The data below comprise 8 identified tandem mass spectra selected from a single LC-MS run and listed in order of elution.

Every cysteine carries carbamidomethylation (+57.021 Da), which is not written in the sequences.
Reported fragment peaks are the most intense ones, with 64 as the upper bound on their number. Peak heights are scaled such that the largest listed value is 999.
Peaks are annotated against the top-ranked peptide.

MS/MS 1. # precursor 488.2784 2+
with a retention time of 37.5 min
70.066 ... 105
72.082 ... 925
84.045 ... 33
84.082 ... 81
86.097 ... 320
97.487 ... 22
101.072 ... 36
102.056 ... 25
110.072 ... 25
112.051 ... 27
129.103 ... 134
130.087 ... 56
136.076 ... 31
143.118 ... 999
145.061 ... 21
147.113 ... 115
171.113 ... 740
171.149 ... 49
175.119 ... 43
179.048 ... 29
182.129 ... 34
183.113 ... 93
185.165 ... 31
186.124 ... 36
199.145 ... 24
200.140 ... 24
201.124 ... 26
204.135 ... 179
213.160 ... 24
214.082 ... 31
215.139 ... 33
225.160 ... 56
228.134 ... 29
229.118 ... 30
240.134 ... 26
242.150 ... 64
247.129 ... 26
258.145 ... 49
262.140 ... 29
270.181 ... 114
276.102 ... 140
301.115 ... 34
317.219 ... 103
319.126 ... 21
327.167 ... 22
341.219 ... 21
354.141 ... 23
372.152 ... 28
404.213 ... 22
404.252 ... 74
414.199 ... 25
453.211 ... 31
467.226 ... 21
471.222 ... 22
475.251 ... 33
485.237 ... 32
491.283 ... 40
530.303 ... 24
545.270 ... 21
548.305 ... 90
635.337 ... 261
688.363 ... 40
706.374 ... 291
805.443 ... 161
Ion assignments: 72.08 -> immonium V; 84.08 -> immonium K-NH3; 86.10 -> immonium L/I; 129.10 -> y1-H2O; 130.09 -> y1-NH3; 143.12 -> a2; 145.06 -> SG internal; 147.11 -> y1; 171.11 -> b2; 171.15 -> VV-CO internal; 183.11 -> SL-H2O internal; 186.12 -> y2-H2O; 199.15 -> VV internal; 201.12 -> SL internal; 204.14 -> y2; 240.13 -> VAS-H2O internal; 258.15 -> VAS internal; 270.18 -> b3; 317.22 -> y3; 319.13 -> SGSS internal; 341.22 -> b4; 404.25 -> y4; 491.28 -> y5; 548.31 -> y6; 635.34 -> y7; 688.36 -> y8-H2O; 706.37 -> y8; 805.44 -> y9
Peptide: AVVASGSSLGK
Conf.: 99%
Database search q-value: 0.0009 | Measured neutral mass: 974.542 Da

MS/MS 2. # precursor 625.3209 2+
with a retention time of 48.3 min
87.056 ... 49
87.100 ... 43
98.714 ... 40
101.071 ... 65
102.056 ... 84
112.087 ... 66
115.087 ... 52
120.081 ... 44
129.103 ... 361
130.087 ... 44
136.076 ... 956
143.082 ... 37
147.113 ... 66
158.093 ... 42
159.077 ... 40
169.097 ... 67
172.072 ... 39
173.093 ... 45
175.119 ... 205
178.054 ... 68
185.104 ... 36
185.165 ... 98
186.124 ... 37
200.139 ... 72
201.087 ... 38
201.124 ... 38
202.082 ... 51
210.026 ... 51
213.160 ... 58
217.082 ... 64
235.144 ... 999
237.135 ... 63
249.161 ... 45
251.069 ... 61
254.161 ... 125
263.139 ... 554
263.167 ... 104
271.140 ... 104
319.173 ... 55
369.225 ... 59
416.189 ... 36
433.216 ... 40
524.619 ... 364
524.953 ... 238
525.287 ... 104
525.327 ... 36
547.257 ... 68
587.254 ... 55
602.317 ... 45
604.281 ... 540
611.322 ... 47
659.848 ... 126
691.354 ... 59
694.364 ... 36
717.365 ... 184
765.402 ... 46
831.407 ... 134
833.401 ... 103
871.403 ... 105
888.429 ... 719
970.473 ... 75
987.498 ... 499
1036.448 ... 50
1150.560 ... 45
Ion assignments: 87.06 -> immonium N; 112.09 -> immonium R-NH3; 136.08 -> immonium Y; 158.09 -> y1-NH3; 172.07 -> GN internal; 175.12 -> y1; 235.14 -> a2; 263.14 -> b2; 271.14 -> VGN internal; 319.17 -> y3; 416.19 -> y4-NH3; 433.22 -> y4; 547.26 -> y5; 587.25 -> y6-NH3; 604.28 -> y6; 717.37 -> y7; 831.41 -> y8; 871.40 -> y9-NH3; 888.43 -> y9; 970.47 -> b10-H2O; 987.50 -> y10; 1150.56 -> y11
Peptide: VYVGNLGNNGSR
Conf.: 99%
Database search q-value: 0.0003 | Measured neutral mass: 1248.627 Da

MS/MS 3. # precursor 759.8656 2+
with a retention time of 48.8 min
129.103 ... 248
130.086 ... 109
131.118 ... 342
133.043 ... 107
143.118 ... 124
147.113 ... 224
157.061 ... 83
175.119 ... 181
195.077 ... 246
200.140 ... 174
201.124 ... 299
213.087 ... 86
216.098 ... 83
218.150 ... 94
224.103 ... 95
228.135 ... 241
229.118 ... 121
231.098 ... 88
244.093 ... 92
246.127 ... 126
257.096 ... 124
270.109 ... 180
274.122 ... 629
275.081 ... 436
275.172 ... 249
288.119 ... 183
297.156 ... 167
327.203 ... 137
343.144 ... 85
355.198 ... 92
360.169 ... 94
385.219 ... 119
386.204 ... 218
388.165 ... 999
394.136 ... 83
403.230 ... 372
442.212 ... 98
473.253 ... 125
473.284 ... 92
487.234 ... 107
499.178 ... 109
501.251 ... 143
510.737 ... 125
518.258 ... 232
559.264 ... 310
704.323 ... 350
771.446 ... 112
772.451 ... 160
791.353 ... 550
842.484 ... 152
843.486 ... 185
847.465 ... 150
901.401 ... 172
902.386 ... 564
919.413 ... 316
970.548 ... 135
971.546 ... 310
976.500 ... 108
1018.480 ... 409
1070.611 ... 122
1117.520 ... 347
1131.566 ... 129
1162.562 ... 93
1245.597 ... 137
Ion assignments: 129.10 -> y1-H2O; 130.09 -> y1-NH3; 133.04 -> immonium C(cam); 147.11 -> y1; 200.14 -> y2-H2O; 201.12 -> y2-NH3; 216.10 -> QS internal; 218.15 -> y2; 228.14 -> NL internal; 244.09 -> DQ internal; 246.13 -> a2; 274.12 -> b2; 275.08 -> CN internal; 275.17 -> y3; 327.20 -> NLV internal; 360.17 -> a3; 385.22 -> y4-H2O; 386.20 -> y4-NH3; 388.17 -> b3; 403.23 -> y4; 473.25 -> a4; 487.23 -> CNLV internal; 501.25 -> b4; 518.26 -> y5; 704.32 -> y7; 791.35 -> y8; 901.40 -> y9-H2O; 902.39 -> y9-NH3; 919.41 -> y9; 1018.48 -> y10; 1131.57 -> y11; 1245.60 -> y12
Peptide: ICNLVQSGEDQGAK
Conf.: 99%
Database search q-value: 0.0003 | Measured neutral mass: 1517.717 Da

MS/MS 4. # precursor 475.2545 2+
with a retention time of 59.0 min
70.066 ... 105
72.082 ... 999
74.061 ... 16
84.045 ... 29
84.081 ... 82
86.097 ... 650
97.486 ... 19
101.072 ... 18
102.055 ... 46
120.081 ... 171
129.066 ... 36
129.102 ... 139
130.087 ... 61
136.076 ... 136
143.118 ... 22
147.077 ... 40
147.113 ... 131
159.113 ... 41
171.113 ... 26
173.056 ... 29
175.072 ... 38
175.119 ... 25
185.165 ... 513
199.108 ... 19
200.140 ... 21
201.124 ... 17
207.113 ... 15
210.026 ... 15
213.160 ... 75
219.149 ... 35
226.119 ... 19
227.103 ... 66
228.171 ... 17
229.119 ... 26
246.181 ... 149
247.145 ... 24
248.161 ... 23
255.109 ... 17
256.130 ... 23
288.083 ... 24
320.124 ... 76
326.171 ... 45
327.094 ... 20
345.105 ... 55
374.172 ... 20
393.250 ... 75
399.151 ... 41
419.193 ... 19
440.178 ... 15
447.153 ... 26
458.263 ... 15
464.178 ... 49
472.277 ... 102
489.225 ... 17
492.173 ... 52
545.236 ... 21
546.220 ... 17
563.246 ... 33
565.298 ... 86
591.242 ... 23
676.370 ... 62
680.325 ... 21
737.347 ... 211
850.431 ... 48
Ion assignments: 72.08 -> immonium V; 84.08 -> immonium K-NH3; 86.10 -> immonium L/I; 120.08 -> immonium F; 129.10 -> y1-H2O; 130.09 -> y1-NH3; 143.12 -> LG-CO internal; 147.11 -> y1; 171.11 -> LG internal; 173.06 -> GD internal; 185.17 -> a2; 213.16 -> b2; 219.15 -> FV-CO internal; 228.17 -> y2-H2O; 246.18 -> y2; 247.15 -> FV internal; 288.08 -> DGD internal; 320.12 -> GDF internal; 345.11 -> GDGD internal; 393.25 -> y3; 419.19 -> GDFV internal; 565.30 -> y5; 680.33 -> y6; 737.35 -> y7; 850.43 -> y8
Peptide: VLGDGDFVK
Conf.: 99%
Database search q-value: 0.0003 | Measured neutral mass: 948.494 Da

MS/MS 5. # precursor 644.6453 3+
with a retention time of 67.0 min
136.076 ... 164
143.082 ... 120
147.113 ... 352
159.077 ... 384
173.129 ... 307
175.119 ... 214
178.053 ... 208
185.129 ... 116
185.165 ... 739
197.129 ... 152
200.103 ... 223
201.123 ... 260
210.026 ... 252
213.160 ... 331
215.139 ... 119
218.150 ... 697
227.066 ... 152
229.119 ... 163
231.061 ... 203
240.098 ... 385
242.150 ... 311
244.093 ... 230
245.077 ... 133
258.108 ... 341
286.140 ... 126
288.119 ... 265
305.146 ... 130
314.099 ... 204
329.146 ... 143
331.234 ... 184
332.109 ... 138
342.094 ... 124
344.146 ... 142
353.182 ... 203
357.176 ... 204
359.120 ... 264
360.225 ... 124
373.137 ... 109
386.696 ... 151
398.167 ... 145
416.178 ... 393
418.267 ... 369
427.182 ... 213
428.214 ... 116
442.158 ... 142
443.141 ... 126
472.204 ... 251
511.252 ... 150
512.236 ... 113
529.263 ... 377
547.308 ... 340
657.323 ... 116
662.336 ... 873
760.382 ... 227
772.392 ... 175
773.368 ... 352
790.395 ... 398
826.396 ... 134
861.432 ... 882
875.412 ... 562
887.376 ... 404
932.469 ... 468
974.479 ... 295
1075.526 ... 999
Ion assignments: 143.08 -> AA internal; 147.11 -> y1; 159.08 -> b2; 185.13 -> LA internal; 200.10 -> AQ internal; 201.12 -> y2-NH3; 218.15 -> y2; 227.07 -> DE-H2O internal; 229.12 -> DL internal; 231.06 -> DD internal; 240.10 -> EQ-H2O internal; 242.15 -> QL internal; 244.09 -> QD internal; 245.08 -> DE internal; 258.11 -> EQ internal; 288.12 -> b3; 314.10 -> DES-H2O internal; 329.15 -> AEQ internal; 331.23 -> y3; 332.11 -> DES internal; 344.15 -> DDL internal; 357.18 -> LQD internal; 359.12 -> QDD internal; 373.14 -> QDE internal; 386.70 -> y7-H2O²⁺; 398.17 -> b4-H2O; 416.18 -> b4; 418.27 -> y4; 472.20 -> LQDD internal; 511.25 -> b5-H2O; 512.24 -> b5-NH3; 529.26 -> b5; 547.31 -> y5; 657.32 -> b6; 662.34 -> y6; 772.39 -> y7-H2O; 773.37 -> y7-NH3; 790.40 -> y7; 861.43 -> y8; 887.38 -> b8; 932.47 -> y9
Peptide: SAEQLQDDLAAQDESIAK
Conf.: 99%
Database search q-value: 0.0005 | Measured neutral mass: 1930.914 Da

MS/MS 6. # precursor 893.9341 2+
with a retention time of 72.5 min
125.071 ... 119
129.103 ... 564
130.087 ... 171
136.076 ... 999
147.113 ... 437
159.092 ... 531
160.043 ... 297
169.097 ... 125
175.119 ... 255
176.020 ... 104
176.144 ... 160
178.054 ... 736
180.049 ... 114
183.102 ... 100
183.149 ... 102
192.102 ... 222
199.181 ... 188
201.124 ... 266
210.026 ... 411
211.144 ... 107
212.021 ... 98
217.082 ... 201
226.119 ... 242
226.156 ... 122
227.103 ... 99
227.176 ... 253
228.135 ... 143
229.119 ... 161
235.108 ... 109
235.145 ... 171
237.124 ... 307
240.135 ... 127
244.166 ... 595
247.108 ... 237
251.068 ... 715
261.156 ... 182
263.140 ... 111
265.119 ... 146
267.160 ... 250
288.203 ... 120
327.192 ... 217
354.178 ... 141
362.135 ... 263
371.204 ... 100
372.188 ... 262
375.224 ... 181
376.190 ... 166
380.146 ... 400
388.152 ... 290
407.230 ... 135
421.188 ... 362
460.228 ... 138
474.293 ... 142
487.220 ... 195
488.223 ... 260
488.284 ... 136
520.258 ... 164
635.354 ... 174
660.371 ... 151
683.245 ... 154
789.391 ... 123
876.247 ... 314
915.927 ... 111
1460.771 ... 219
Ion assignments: 129.10 -> y1-H2O; 130.09 -> y1-NH3; 136.08 -> immonium Y; 147.11 -> y1; 237.12 -> a2; 247.11 -> b2-H2O; 261.16 -> y2; 265.12 -> b2; 362.14 -> b3-H2O; 371.20 -> y3-H2O; 372.19 -> y3-NH3; 376.19 -> EFV internal; 380.15 -> b3; 488.28 -> y4; 635.35 -> y5
Peptide: YTDLGTGSDLEFVQNK
Conf.: 90%
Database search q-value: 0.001 | Measured neutral mass: 1785.854 Da

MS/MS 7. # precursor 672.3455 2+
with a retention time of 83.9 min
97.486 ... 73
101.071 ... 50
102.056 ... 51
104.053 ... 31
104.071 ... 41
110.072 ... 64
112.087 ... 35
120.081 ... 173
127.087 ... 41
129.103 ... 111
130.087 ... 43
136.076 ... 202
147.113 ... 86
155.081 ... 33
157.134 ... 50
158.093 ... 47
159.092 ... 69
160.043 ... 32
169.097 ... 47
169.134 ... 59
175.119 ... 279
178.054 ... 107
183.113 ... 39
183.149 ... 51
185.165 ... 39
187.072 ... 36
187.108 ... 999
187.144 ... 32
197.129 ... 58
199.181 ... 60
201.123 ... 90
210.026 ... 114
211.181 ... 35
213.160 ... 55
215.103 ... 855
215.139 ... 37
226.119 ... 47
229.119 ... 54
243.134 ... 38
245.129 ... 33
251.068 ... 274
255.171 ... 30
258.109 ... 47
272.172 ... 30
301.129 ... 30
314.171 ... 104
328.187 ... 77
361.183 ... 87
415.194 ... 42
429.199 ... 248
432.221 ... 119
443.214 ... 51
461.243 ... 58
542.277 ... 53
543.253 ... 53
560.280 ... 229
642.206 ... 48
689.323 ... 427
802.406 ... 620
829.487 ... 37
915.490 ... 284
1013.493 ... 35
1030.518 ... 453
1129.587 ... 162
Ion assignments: 101.07 -> immonium Q; 102.06 -> immonium E; 112.09 -> immonium R-NH3; 158.09 -> y1-NH3; 175.12 -> y1; 187.07 -> GE internal; 187.11 -> a2; 201.12 -> DI-CO internal; 215.10 -> b2; 215.14 -> IE-CO internal; 229.12 -> DI internal; 243.13 -> IE internal; 258.11 -> EQ internal; 314.17 -> b3; 328.19 -> VDI internal; 361.18 -> y3; 415.19 -> y4-NH3; 429.20 -> b4; 432.22 -> y4; 543.25 -> y5-NH3; 560.28 -> y5; 689.32 -> y6; 802.41 -> y7; 915.49 -> y8; 1013.49 -> y9-NH3; 1030.52 -> y9; 1129.59 -> y10
Peptide: DVVDIIEQAGER
Conf.: 99%
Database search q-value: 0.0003 | Measured neutral mass: 1342.676 Da

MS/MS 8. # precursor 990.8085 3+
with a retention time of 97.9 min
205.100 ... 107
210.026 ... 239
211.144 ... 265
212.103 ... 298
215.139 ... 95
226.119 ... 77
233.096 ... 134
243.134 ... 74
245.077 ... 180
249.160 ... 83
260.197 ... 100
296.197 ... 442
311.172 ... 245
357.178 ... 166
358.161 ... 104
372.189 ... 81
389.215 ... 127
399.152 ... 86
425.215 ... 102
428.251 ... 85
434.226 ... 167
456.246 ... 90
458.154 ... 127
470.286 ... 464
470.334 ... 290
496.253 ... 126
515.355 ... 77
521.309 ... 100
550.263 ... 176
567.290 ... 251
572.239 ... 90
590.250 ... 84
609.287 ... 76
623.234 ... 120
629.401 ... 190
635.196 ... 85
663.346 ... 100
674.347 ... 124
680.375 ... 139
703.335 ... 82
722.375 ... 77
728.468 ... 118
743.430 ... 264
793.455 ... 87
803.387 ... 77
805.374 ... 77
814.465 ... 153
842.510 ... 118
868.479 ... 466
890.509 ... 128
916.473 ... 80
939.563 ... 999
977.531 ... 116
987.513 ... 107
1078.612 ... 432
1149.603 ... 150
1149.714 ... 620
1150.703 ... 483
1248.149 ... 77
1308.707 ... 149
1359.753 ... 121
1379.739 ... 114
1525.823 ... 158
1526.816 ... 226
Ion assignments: 205.10 -> a2; 233.10 -> b2; 260.20 -> y2; 311.17 -> PNV internal; 358.16 -> LED internal; 425.22 -> PNVN internal; 470.29 -> y9²⁺; 496.25 -> PNVNA internal; 515.36 -> y5; 521.31 -> PLPNV internal; 567.29 -> PNVNAA internal; 572.24 -> b5-H2O; 590.25 -> b5; 629.40 -> y6; 703.34 -> b6; 728.47 -> y7; 842.51 -> y8; 939.56 -> y9
Peptide: TMLEDLGM[Oxidation]DEDDDEPVPLPNVNAAILK
Conf.: 90%
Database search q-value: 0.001 | Measured neutral mass: 2969.404 Da

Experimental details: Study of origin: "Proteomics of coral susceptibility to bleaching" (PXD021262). Sample conditions: organism: Montipora capitata; material: coral tissue and skeletal matrix. Protein cleavage by trypsin. Tandem mass spectra were obtained on Q Exactive by means of HCD fragmentation.